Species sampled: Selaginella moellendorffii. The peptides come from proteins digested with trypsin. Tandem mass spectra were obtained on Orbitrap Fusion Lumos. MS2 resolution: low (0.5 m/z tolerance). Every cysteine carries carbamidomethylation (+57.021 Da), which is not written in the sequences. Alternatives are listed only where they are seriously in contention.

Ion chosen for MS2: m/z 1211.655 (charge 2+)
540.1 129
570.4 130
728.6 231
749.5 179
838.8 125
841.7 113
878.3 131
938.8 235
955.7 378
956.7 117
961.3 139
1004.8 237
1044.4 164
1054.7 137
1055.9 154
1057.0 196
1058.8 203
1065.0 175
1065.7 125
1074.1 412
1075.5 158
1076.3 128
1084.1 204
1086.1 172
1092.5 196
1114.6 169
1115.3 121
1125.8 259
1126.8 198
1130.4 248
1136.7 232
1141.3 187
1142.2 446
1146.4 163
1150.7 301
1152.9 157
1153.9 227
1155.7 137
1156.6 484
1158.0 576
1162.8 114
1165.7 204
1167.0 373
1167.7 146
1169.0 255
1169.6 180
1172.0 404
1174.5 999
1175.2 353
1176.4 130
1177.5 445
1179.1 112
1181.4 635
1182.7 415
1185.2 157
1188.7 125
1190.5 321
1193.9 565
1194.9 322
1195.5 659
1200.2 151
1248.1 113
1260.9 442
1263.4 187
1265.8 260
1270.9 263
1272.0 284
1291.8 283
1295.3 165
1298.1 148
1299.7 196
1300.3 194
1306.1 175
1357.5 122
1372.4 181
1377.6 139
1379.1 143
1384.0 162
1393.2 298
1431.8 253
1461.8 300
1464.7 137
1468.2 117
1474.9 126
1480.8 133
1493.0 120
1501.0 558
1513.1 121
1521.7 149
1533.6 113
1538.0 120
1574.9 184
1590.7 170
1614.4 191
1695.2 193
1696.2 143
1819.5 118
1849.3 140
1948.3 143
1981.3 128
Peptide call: FLNSIETSFILTTNISAQGPLR
Certainty: 0.90
Calculated mass: 2421.2904 Da
Explained intensity: 13%
Cleavages seen: 9 of 21
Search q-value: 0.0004
Neutral mass: 2421.295 Da
Annotated peaks:
  570.4 y5
  728.6 y7
  841.7 y8
  955.7 y9
  956.7 y9 isotope
  1057.0 y10
  1152.9 b10
  1158.0 y11
  1265.8 b11
  1270.9 y12
  1384.0 y13
  1695.2 b15
  1696.2 b15 isotope
  1981.3 b18